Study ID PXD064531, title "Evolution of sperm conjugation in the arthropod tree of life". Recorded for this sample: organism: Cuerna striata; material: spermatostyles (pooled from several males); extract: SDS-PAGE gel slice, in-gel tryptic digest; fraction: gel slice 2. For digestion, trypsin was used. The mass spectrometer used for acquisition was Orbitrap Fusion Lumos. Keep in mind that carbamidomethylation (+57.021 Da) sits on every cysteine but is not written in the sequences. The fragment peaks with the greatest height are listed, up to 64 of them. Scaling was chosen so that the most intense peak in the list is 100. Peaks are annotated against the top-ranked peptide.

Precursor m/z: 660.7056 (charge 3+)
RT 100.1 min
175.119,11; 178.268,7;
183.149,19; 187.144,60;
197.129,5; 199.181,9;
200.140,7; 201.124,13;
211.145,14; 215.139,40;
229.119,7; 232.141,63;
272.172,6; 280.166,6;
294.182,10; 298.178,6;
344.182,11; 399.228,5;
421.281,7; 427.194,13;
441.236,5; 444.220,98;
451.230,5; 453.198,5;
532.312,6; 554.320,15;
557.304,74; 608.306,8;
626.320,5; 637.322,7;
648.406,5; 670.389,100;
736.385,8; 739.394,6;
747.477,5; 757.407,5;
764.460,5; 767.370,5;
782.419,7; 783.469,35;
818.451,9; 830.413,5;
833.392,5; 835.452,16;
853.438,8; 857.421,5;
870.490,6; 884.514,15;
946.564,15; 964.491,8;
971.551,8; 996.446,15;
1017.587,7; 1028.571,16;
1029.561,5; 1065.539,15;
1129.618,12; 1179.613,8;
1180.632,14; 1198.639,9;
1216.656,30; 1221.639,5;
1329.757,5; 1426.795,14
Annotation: 175.12 y(1)+; 183.15 internal PL-CO; 187.14 a(2)+; 197.13 b(2)-H2O+; 201.12 internal IS; 211.15 internal PL; 215.14 b(2)+; 232.14 y(2)+; 280.17 internal PIS-H2O; 298.18 internal PIS; 344.18 b(3)+; 399.23 internal PIST; 421.28 internal PLPI; 427.19 y(4)-NH3+; 441.24 b(4)+; 444.22 y(4)+; 554.32 b(5)+; 557.30 y(5)+; 670.39 y(6)+; 764.46 b(7)+; 783.47 y(7)+; 884.51 y(8)+; 971.55 y(9)+; 1028.57 y(10)+; 1129.62 y(11)+; 1198.64 y(12)-H2O+; 1216.66 y(12)+; 1426.80 y(14)+
Interpretation: TLEPLPISTGSTLIIPDGR, 99%
Modified residues: none
Elemental formula: C88H150N22O29
Theoretical neutral mass: 1979.0939 Da
Matched intensity: 72%
Precursor neutral mass: 1979.095 Da
Stretches of unproven order: T1-L2, P6-I7, P16-D17